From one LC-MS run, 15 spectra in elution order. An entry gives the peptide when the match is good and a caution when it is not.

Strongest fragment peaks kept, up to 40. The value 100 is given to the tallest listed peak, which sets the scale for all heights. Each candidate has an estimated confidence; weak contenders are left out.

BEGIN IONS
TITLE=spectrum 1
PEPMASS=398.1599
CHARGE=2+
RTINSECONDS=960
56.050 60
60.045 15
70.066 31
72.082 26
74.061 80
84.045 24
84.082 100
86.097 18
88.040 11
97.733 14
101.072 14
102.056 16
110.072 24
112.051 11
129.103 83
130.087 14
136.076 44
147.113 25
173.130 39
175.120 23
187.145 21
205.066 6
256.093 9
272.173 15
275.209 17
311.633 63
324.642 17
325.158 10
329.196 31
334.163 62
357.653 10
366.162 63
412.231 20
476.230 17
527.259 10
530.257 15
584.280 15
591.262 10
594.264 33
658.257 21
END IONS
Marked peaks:
mz,ion
175.120,y1+ +R
272.173,y2+ +P
329.196,y3+ +G
476.230,y4+ +M(ox)
591.262,y5+ +D
324.642,y6++ +G
205.066,b2+ +M(ox)G
412.231,y4-CH4SO+
527.259,y5-CH4SO+
584.280,y6-CH4SO+
256.093,b3-CH4SO+
366.162,precursor-CH4SO++
70.066,P immonium
88.040,D immonium
First choice: M(ox)GDM(ox)GPR - good
Modified residues: oxidation on M1 and oxidation on M4
Precursor mass error: +0.2 ppm

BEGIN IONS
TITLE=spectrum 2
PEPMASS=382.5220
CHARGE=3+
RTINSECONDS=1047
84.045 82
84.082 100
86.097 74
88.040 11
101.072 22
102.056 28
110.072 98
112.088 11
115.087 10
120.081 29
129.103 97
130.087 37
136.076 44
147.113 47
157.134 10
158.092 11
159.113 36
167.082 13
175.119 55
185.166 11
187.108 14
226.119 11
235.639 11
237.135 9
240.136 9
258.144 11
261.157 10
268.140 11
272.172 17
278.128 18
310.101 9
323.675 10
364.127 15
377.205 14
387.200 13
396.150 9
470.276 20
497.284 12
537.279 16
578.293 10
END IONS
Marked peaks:
mz,ion
147.113,y1+ +K
187.108,y3++ +PE
258.144,b2+ +KE
129.103,y1-H2O+
130.087,y1-NH3+
240.136,b2-H2O+
84.045,E-H2O immonium
84.082,K-NH3 immonium
102.056,E immonium
First choice: KEEM(ox)PAAPEK - good
Modified residues: oxidation on M4
Precursor mass error: +0.6 ppm

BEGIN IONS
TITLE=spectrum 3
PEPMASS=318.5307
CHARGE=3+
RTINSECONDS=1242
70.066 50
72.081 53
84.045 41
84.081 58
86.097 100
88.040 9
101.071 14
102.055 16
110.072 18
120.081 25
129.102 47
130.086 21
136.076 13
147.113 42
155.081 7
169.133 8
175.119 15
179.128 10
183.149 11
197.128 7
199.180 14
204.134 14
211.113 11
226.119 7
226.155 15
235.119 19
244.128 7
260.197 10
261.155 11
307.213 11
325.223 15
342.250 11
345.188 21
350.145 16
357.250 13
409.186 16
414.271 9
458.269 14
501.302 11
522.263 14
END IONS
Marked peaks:
mz,ion
147.113,y1+ +K
260.197,y2+ +L
357.250,y3+ +P
179.128,y3++
414.271,y4+ +G
501.302,y5+ +S
226.155,b2+ +KP
325.223,b3+ +V
129.102,y1-H2O+
130.086,y1-NH3+
307.213,b3-H2O+
155.081,internal GP
169.133,internal PV-CO
197.128,internal PV
70.066,P immonium
72.081,V immonium
84.045,Q-NH3 immonium
84.081,K-NH3 immonium
86.097,L/I immonium
101.071,Q immonium
First choice: KPVQSGPLK - firm
Modified residues: none
Precursor mass error: -0.3 ppm

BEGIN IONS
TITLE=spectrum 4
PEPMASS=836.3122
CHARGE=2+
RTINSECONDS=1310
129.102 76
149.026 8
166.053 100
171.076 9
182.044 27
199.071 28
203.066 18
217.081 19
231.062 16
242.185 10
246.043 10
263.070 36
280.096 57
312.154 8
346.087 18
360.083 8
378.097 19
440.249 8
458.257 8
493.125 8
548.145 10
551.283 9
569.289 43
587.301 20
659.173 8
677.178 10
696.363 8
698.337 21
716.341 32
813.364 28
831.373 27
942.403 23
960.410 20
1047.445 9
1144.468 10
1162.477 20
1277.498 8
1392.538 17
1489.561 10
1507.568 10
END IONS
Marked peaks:
mz,ion
166.053,y1+ +M(ox)
280.096,y2+ +N
217.081,b2+ +ES
458.257,b4+ +LK
587.301,b5+ +E
716.341,b6+ +E
831.373,b7+ +D
960.410,b8+ +E
1047.445,b9+ +S
1162.477,b10+ +D
1277.498,b11+ +D
1392.538,b12+ +D
263.070,y2-NH3+
378.097,y3-NH3+
493.125,y4-NH3+
199.071,b2-H2O+
312.154,b3-H2O+
440.249,b4-H2O+
569.289,b5-H2O+
698.337,b6-H2O+
813.364,b7-H2O+
942.403,b8-H2O+
1144.468,b10-H2O+
1489.561,b13-NH3+
203.066,internal SD
231.062,internal DD
242.185,internal LK
346.087,internal DDD
First choice: ESLKEEDESDDDNM(ox) - firm
Modified residues: oxidation on M14
Precursor mass error: -0.2 ppm

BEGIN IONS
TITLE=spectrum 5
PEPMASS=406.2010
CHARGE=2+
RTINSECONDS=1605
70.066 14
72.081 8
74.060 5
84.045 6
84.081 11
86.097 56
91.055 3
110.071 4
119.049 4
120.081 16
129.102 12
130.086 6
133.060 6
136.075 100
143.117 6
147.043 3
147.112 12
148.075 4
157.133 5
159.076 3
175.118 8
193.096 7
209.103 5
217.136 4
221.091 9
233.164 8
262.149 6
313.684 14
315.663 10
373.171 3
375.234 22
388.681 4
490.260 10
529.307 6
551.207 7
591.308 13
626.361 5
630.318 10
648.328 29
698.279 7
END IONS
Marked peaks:
mz,ion
175.118,y1+ +R
262.149,y2+ +S
375.234,y3+ +L
490.260,y4+ +D
591.308,y5+ +T
648.328,y6+ +G
221.091,b2+ +YG
630.318,y6-H2O+
315.663,y6-H2O++
193.096,a2+
159.076,internal GT
74.060,T immonium
86.097,L/I immonium
136.075,Y immonium
First choice: YGTDLSR - firm
Modified residues: none
Precursor mass error: +0.3 ppm

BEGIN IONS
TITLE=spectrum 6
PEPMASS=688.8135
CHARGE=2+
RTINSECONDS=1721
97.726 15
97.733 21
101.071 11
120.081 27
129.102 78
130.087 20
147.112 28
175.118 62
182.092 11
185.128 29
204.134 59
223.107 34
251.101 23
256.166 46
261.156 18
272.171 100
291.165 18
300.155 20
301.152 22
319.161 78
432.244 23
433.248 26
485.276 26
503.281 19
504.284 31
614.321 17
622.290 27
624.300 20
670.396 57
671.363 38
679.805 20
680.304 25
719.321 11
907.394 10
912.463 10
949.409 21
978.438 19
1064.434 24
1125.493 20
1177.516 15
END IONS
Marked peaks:
mz,ion
147.112,y1+ +K
719.321,y7+
949.409,y9+ +TE
1064.434,y10+ +D
1177.516,y11+ +L
129.102,y1-H2O+
130.087,y1-NH3+
182.092,b2-H2O+
101.071,a1+
679.805,precursor-H2O++
680.304,precursor-H2O++ M+1
First choice: QALDTEEEGAADK - good
Modified residues: none
Precursor mass error: +1.5 ppm

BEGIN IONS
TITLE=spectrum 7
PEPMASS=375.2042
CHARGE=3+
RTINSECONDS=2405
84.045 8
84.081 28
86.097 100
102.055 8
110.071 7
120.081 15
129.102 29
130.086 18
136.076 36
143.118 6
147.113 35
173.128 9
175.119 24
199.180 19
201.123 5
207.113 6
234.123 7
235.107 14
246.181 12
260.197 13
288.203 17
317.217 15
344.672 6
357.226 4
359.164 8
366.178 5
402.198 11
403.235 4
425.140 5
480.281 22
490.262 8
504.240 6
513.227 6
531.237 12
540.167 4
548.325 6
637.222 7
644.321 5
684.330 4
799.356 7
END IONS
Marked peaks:
mz,ion
147.113,y1+ +K
246.181,y2+ +V
317.217,y3+ +A
480.281,y4+ +Y
402.198,b4+
531.237,b5+ +E
644.321,b6+ +L
129.102,y1-H2O+
130.086,y1-NH3+
513.227,b5-H2O+
207.113,internal YA-CO
235.107,internal YA
84.045,E-H2O immonium
84.081,K-NH3 immonium
86.097,L/I immonium
102.055,E immonium
136.076,Y immonium
First choice: KGTDELYAVK - firm
Modified residues: none
Precursor mass error: -1.2 ppm

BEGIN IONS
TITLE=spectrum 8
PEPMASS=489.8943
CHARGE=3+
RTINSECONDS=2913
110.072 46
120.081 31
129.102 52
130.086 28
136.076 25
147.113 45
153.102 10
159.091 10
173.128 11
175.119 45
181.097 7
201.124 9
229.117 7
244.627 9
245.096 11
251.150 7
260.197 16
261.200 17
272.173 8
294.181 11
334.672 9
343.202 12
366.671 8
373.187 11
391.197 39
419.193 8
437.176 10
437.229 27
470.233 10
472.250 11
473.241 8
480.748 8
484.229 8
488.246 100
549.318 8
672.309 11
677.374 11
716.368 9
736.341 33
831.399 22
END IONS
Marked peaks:
mz,ion
175.119,y1+ +R
391.197,y3+ +TD
488.246,y4+ +P
244.627,y4++
366.671,y6++ +PM(ox)
437.229,b3+ +WLH
736.341,b6+ +PSD
373.187,y3-H2O+
470.233,y4-H2O+
334.672,y6-CH4SO++
272.173,a2+
245.096,internal PM(ox)
251.150,internal LH
437.176,internal HPSD
110.072,H immonium
159.091,W immonium
First choice: WLHPSDPM(ox)PTDR - good
Modified residues: oxidation on M8
Precursor mass error: -0.1 ppm

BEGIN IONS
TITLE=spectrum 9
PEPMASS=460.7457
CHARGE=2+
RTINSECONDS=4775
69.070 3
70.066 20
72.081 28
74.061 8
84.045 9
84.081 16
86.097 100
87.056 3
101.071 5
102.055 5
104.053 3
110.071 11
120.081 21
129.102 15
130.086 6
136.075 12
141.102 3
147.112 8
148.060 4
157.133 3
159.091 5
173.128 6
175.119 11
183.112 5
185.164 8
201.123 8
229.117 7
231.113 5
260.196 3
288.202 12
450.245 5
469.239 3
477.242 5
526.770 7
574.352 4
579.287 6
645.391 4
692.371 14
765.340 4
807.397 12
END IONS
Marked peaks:
mz,ion
175.119,y1+ +R
450.245,y3+ +QF
579.287,y4+ +E
692.371,y5+ +L
807.397,y6+ +D
229.117,b2+ +ID
201.123,a2+
84.045,E-H2O immonium
86.097,L/I immonium
101.071,Q immonium
102.055,E immonium
120.081,F immonium
First choice: IDLEQFR - tentative; IDIEQFR - tentative

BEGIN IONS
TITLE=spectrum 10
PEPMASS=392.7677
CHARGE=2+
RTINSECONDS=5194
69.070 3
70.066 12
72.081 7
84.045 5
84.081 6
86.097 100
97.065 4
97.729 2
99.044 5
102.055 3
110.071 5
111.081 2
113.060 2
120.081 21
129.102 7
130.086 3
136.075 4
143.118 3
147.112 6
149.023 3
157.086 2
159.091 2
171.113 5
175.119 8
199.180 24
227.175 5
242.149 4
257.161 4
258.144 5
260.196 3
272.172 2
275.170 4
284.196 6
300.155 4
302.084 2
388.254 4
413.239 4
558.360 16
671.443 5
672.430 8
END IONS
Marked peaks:
mz,ion
147.112,y1+ +K
275.170,y2+ +Q
388.254,y3+ +L
558.360,y5+ +GL
671.443,y6+ +L
227.175,b2+ +LL
284.196,b3+ +G
129.102,y1-H2O+
130.086,y1-NH3+
257.161,y2-H2O+
258.144,y2-NH3+
199.180,a2+
143.118,internal LG-CO
171.113,internal LG
242.149,internal LQ
84.045,Q-NH3 immonium
84.081,K-NH3 immonium
86.097,L/I immonium
First choice: LLGLLQK - firm
Modified residues: none
Precursor mass error: -1.2 ppm

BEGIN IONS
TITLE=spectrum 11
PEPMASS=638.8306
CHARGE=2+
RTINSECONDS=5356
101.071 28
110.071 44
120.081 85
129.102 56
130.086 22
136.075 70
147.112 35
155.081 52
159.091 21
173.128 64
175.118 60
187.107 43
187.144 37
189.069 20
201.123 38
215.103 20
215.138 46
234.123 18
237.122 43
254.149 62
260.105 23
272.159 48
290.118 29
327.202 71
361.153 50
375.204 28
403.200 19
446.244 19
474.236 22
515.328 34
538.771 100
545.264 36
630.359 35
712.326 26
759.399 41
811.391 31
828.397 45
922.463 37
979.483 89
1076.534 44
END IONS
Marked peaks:
mz,ion
175.118,y1+ +R
515.328,y4+ +INL
630.359,y5+ +D
759.399,y6+ +E
922.463,y7+ +Y
979.483,y8+ +G
1076.534,y9+ +P
538.771,y9++
201.123,b2+ +SI
173.128,a2+
136.075,Y immonium
First choice: SIPGYEDINLR - firm
Modified residues: none
Precursor mass error: +0.6 ppm

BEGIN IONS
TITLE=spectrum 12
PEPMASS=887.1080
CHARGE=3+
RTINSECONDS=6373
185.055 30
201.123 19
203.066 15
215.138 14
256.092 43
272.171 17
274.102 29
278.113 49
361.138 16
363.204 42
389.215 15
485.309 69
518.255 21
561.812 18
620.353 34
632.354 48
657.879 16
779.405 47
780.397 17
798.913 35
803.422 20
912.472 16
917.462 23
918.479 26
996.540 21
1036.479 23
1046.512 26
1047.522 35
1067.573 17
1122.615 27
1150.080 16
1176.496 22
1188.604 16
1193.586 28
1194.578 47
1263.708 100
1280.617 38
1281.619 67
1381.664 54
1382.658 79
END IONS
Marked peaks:
mz,ion
485.309,y4+
996.540,y9+
1067.573,y10+ +A
1263.708,y12+ +PV
632.354,y12++
1150.080,y22++
1193.586,y23++ +S
203.066,b2+ +DS
274.102,b3+ +A
361.138,b4+ +S
185.055,b2-H2O+
256.092,b3-H2O+
First choice: DSASPSTSSFC(cam)LGVPVATSSHVPIQK - good
Modified residues: carbamidomethylation on C11
Precursor mass error: +2.3 ppm

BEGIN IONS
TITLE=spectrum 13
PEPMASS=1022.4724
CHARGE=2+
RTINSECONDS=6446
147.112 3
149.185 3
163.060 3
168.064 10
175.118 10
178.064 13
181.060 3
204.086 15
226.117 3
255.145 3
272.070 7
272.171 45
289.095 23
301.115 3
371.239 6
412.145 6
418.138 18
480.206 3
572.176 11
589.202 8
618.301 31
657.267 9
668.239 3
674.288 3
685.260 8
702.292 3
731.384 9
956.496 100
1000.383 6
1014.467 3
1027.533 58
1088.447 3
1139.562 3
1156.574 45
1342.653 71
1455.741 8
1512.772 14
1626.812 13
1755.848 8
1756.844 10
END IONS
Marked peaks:
mz,ion
175.118,y1+ +R
272.171,y2+ +P
371.239,y3+ +V
618.301,y5+ +SC(cam)
731.384,y6+ +I
956.496,y8+ +PQ
1027.533,y9+ +A
1156.574,y10+ +E
1342.653,y11+ +W
1455.741,y12+ +L
1512.772,y13+ +G
1626.812,y14+ +N
1755.848,y15+ +E
289.095,b2+ +C(cam)Q
418.138,b3+ +E
589.202,b5+ +NG
702.292,b6+ +L
1088.447,b9+ +WEA
255.145,y2-NH3+
272.070,b2-NH3+
572.176,b5-NH3+
685.260,b6-NH3+
1000.383,b8-NH3+
674.288,a6+
226.117,internal PQ
301.115,internal ENG
1756.844,y15+ M+1
First choice: C(cam)QENGLWEAPQISC(cam)VPR - firm
Modified residues: carbamidomethylation on C1 and carbamidomethylation on C14
Precursor mass error: +0.0 ppm

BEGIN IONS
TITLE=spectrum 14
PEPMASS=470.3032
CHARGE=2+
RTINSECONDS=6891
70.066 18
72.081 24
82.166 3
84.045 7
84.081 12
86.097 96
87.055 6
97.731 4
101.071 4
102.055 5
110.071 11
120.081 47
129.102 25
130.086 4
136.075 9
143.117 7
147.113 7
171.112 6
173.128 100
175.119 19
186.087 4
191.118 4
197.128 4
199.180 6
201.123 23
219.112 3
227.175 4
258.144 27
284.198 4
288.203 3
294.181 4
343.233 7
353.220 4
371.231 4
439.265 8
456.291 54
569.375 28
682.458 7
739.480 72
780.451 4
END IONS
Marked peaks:
mz,ion
175.119,y1+ +R
288.203,y2+ +L
456.291,y4+ +PA
569.375,y5+ +L
682.458,y6+ +L
739.480,y7+ +G
201.123,b2+ +SL
258.144,b3+ +G
371.231,b4+ +L
439.265,y4-NH3+
353.220,b4-H2O+
173.128,a2+
343.233,a4+
143.117,internal LG-CO
171.112,internal LG
199.180,internal LL-CO
227.175,internal LL
284.198,internal LGL
70.066,P immonium
86.097,L/I immonium
First choice: SLGLLPALR - firm
Modified residues: none
Precursor mass error: +0.6 ppm

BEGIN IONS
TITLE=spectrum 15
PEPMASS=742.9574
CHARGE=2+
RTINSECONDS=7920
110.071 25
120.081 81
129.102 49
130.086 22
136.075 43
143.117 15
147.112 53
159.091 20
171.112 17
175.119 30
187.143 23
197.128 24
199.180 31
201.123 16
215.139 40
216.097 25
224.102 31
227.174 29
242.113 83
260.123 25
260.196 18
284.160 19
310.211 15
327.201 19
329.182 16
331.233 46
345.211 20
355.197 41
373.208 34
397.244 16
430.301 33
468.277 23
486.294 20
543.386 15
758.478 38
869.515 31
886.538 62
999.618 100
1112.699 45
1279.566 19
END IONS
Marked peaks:
mz,ion
147.112,y1+ +K
260.196,y2+ +L
331.233,y3+ +A
430.301,y4+ +V
543.386,y5+ +L
758.478,y7+ +NT
886.538,y8+ +Q
999.618,y9+ +L
1112.699,y10+ +L
260.123,b3+ +AST
373.208,b4+ +L
486.294,b5+ +L
129.102,y1-H2O+
130.086,y1-NH3+
869.515,y8-NH3+
242.113,b3-H2O+
355.197,b4-H2O+
468.277,b5-H2O+
345.211,a4+
143.117,internal VA-CO
171.112,internal VA
187.143,internal TL-CO
197.128,internal TL-H2O
199.180,internal LL-CO
215.139,internal TL
216.097,internal NT
227.174,internal LL
329.182,internal NTL
First choice: ASTLLLQNTLVALK - firm
Modified residues: none
Precursor mass error: +1.9 ppm

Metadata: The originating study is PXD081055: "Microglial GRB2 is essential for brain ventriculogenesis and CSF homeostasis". The origin of the sample is Mus musculus. The sample: material: whole brain; genotype: wild type (Grb2 fl/fl control). Proteins were subjected to digestion with trypsin. Tandem mass spectra were obtained on Q Exactive Plus by means of HCD fragmentation.